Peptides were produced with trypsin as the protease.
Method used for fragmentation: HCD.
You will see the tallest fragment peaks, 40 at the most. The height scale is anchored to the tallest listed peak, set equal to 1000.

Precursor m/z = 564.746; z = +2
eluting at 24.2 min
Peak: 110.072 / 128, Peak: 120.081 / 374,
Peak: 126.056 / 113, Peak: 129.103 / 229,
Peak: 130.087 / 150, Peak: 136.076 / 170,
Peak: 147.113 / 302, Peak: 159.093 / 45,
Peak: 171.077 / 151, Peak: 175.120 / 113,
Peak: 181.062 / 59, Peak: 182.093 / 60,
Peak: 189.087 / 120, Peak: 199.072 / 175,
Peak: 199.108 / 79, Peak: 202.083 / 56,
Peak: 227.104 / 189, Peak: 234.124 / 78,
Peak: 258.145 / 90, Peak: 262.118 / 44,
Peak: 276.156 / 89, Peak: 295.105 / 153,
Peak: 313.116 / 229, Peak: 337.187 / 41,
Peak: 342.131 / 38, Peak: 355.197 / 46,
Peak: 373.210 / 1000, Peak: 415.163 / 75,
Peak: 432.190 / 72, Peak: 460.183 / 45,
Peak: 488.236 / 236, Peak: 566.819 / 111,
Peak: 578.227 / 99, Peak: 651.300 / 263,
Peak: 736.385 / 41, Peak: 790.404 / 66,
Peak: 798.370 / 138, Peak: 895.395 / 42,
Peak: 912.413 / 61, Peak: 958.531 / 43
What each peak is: 120.081 immonium F; 129.103 y1-H2O; 130.087 y1-NH3; 136.076 immonium Y; 147.113 y1; 189.087 a2; 199.072 b2-H2O; 199.108 internal PE-CO; 202.083 internal SN; 227.104 internal PE; 234.124 internal NF-CO; 258.145 y2-H2O; 262.118 internal NF; 276.156 y2; 313.116 b3-H2O; 342.131 internal DPE; 355.197 y3-H2O; 373.210 y3; 460.183 b4-H2O; 488.236 y4; 651.300 y5; 798.370 y6; 912.413 y7
Possible sequences:
  ESNFYDPEK (confidence 0.99)
Modifications: none | Elemental formula: C50H69N11O19 | Calculated monoisotopic mass: 1127.4771 Da | Precursor neutral mass: 1127.477 Da